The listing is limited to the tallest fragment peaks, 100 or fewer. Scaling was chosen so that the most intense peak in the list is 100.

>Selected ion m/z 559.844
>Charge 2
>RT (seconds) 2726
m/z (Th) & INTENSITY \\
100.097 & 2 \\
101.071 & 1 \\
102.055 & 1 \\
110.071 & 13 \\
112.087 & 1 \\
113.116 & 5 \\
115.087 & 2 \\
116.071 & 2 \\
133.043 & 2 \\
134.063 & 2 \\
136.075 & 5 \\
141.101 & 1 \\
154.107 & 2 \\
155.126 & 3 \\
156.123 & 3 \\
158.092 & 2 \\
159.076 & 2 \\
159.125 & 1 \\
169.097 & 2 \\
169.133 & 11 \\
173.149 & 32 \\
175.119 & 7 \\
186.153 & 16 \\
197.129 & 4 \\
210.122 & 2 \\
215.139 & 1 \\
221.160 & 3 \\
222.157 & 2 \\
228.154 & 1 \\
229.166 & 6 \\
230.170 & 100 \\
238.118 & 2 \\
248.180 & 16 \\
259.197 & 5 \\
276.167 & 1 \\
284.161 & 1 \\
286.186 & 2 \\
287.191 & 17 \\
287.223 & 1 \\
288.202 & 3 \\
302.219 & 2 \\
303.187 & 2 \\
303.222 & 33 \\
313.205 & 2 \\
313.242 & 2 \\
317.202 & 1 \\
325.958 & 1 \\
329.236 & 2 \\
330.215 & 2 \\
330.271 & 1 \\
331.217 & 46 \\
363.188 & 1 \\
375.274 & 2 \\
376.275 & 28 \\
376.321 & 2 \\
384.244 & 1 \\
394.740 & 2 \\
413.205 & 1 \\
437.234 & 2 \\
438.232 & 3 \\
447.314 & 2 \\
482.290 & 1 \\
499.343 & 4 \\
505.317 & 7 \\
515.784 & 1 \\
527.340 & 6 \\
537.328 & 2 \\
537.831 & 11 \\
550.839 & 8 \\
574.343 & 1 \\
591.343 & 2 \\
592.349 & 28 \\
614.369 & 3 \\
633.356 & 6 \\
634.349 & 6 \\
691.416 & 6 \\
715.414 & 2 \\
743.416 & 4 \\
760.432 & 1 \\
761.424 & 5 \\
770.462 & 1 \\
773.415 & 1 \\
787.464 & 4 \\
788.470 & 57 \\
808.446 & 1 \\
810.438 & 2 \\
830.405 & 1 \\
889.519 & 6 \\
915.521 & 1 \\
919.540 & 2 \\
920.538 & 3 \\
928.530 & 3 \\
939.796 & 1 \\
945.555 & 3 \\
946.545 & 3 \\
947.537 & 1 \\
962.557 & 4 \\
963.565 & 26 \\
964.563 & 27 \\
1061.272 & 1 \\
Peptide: TISK[+229.1629]ERR (50%) / another sequence or form (50%)
Observed mass: 1117.673 Da
Labelled peaks: 175.119 y1, 331.217 y2, 215.139 b2, 330.215 b4++, 788.470 b5, 394.740 b5++, 158.092 y1-NH3, 197.129 b2-H2O, 284.161 b3-H2O, 770.462 b5-H2O, 550.839 parent-H2O++, 102.055 E immonium, 112.087 R-NH3 immonium, 230.170 tag ion

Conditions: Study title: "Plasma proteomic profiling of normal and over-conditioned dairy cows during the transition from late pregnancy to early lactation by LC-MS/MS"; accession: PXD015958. In terms of species, the sample is from Bos taurus. The enzyme used for digestion was trypsin. Measured on Q Exactive Plus.